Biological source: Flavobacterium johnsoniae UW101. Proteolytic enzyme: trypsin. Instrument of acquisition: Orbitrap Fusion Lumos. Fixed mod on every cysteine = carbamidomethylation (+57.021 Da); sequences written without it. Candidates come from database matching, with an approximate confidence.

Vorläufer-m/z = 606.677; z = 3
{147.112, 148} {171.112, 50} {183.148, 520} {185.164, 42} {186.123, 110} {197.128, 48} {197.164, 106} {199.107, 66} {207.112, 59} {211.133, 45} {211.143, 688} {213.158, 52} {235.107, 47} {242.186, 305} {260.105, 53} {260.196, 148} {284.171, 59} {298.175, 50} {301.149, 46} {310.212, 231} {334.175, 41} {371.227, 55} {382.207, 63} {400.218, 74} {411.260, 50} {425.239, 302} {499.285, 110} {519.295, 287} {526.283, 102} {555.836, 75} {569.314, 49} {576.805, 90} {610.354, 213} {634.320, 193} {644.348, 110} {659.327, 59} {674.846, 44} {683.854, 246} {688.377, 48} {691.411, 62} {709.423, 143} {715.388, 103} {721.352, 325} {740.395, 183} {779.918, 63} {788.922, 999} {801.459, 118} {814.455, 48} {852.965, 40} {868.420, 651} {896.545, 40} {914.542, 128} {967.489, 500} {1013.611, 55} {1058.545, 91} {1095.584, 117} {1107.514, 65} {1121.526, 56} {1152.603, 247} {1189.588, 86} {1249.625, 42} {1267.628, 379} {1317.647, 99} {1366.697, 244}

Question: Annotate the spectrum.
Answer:
* 147.112 = y1+ +K
* 260.196 = y2+ +L
* 519.295 = y4+ +MQ
* 634.320 = y5+ +D
* 721.352 = y6+ +S
* 868.420 = y7+ +F
* 967.489 = y8+ +V
* 1095.584 = y9+ +K
* 1152.603 = y10+ +G
* 576.805 = y10++
* 1267.628 = y11+ +D
* 1366.697 = y12+ +V
* 683.854 = y12++
* 740.395 = y13++ +L
* 788.922 = y14++ +P
* 526.283 = y14+++
* 852.965 = y15++ +K
* 242.186 = b2+ +IK
* 779.918 = b14++
* 371.227 = y3-NH3+
* 1249.625 = y11-H2O+
* 674.846 = y12-H2O++
* 183.148 = internal PL-CO
* 185.164 = internal LV-CO
* 186.123 = internal GK
* 207.112 = internal FS-CO
* 211.143 = internal PL
* 213.158 = internal LV
* 235.107 = internal FS
* 260.105 = internal MQ
* 301.149 = internal DGK
* 310.212 = internal PLV
* 334.175 = internal VFS
* 400.218 = internal VDGK
* 425.239 = internal PLVD
* 610.354 = internal PLVDGK

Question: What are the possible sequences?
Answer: IKPLVDGKVFSDMQLK
Probability correct: 0.99
Probable co-eluting peptide: TPVLLQYLHK [z=2] - b2+ 199.107, y2+ 284.171, b3+ 298.175, b4+ 411.260, y5+ 688.377, y6+ 801.459, y7+ 914.542, y8+ 1013.611